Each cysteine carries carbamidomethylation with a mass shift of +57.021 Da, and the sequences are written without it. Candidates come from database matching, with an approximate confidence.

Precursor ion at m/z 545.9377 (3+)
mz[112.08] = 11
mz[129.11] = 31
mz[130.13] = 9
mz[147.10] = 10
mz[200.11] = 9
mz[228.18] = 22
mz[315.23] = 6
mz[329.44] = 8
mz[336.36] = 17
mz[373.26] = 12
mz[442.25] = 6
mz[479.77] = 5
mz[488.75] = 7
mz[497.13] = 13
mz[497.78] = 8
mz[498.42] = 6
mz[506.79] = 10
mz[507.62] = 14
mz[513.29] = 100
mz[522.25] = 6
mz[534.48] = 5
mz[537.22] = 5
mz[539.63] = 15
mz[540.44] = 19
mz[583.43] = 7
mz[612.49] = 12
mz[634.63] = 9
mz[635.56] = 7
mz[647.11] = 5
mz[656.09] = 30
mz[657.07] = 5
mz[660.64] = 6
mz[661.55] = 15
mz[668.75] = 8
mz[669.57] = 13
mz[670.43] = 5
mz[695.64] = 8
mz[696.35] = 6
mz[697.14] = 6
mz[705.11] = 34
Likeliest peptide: KPFS[Phospho]IEDVEVAPPK
Confidence in the match: 0.65
Precursor neutral mass: 1634.791 Da
Annotation: 129.11 y1-H2O | 147.10 y1 | 373.26 b3 | 442.25 b4-H3PO4 | 513.29 p-H3PO4+++ | 522.25 b4-H2O | 583.43 y11-H3PO4++ | 696.35 b13-H3PO4++

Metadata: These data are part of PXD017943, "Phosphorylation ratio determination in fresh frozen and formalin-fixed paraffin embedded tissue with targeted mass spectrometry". Sample: Homo sapiens. Instrument used: Orbitrap Fusion Lumos. Fragment masses are of low resolution, good to about 0.5 m/z.